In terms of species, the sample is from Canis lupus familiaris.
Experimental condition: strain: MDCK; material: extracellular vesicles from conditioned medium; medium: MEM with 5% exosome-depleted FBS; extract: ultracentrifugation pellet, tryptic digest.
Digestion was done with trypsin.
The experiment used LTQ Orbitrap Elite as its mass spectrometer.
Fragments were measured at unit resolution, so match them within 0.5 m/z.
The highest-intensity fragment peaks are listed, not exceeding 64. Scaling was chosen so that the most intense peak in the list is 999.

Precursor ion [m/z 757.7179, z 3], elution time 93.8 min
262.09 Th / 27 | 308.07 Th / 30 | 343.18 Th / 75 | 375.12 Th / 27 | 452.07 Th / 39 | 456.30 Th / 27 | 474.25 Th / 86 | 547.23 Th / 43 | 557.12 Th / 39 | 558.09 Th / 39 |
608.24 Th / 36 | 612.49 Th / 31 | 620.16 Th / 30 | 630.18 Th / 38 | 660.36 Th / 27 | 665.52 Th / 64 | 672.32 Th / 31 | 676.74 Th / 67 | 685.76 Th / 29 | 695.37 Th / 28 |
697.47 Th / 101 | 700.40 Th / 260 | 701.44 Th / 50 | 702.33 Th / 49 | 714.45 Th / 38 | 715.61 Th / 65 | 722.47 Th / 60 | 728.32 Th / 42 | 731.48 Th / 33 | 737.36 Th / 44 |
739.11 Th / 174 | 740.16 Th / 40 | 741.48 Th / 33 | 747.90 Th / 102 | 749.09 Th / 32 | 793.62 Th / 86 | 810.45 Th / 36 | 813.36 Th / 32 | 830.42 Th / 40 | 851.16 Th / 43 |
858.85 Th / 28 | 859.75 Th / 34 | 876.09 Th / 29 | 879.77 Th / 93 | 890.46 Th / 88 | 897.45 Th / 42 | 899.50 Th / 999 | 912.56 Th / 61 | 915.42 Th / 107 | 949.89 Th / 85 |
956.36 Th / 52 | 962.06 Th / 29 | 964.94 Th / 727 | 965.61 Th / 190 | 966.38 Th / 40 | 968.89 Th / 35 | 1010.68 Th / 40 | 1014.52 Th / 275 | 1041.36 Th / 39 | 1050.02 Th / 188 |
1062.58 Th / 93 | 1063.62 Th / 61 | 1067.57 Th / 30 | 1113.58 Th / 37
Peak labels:
343.18	b4
456.30	b5-H2O
474.25	b5
697.47	y6
731.48	b14++
793.62	y14++
810.45	y7
851.16	y15++
890.46	y16-H2O++
897.45	y8
899.50	y16++
964.94	y17++
1010.68	y9
1014.52	y18++
1050.02	y19++
Candidate sequences:
1. ATAVMPDGQFKDLSLSDYKGK - 0.99
PTMs: none | Molecular formula: C100H159N25O33S | Precursor error: +2.9 ppm | Share of listed intensity explained: 51% | Bond coverage: 10 of 20 | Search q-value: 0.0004 | Source protein: Peroxiredoxin-1 (PRDX1, A0A8P0N7B2) | Organism: Canis lupus | Residues the ladder does not order: A1-T2, G8-D12, S16-K21